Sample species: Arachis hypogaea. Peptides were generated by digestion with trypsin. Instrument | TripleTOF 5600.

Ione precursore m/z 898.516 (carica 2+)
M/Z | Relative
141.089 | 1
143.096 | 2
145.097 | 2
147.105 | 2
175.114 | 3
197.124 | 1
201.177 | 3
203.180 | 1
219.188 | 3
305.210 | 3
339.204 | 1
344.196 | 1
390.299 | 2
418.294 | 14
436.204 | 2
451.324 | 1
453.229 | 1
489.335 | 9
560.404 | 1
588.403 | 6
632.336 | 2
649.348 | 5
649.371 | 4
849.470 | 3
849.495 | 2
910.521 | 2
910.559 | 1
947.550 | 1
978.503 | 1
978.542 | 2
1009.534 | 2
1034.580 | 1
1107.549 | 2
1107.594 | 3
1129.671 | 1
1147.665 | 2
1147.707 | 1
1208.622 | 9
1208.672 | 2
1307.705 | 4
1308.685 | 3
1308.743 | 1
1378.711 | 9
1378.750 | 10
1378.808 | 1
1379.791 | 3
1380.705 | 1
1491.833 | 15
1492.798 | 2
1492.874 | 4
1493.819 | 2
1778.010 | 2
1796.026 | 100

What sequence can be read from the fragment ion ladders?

The precursor's neutral mass is 1795.017 Da, given m/z 898.516 and charge 2+.

y ladder, starting at 19.018 for water plus a proton, read from the C-terminus:
y(n) 453.229: +434.211 = a gap, left open
y(n) 649.348: +196.119 = a mass that would fit P + V
y(n) 849.470: +200.122 = a mass that would fit L/I + S, or T + V
y(n) 978.503: +129.033 = E
y(n) 1107.549: +129.046 = E
y(n) 1378.711: +271.162 = a gap, left open
Between the last y ion and the whole peptide (MH+): 417.31 = L/I with the terminal +304.21

For the b series, read from the N-terminus and start from a proton (1.007):
b1 418.294: +417.287 = L/I with the terminal +304.21
b2 489.335: +71.041 = A
b3 588.403: +99.068 = V
b(n) 947.550: +359.147 = a gap, left open
b(n) 1034.580: +87.030 = S
b(n) 1147.665: +113.085 = L/I

Given the precursor mass, the b ion at 588.403 and the y ion at 1107.549 break bonds that are 101.08 apart: T

Combined: [iTRAQ8plex]-LAVTEESL<196.119><434.211>. These steps give only the mass of each gap. L = Leu or Ile.

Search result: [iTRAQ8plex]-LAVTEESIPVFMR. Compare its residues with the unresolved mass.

196.119: PV, 196.121 by calculation
434.211: FMR, 434.210 by calculation
Whole peptide: calculated 1794.986 Da, measured 1795.017.

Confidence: 0.99
Fragment assignments:
ion	m/z
b1	418.294
b2	489.335
y10	1208.622
y12	1378.711
b3	588.403
y5	649.348
y7	849.470
a1	390.299
b8	1147.665
y9	1107.549
y3-NH3	436.204
b7	1034.580
int. PVF	344.196
b6	947.550
y8	978.503
y3	453.229
a3	560.404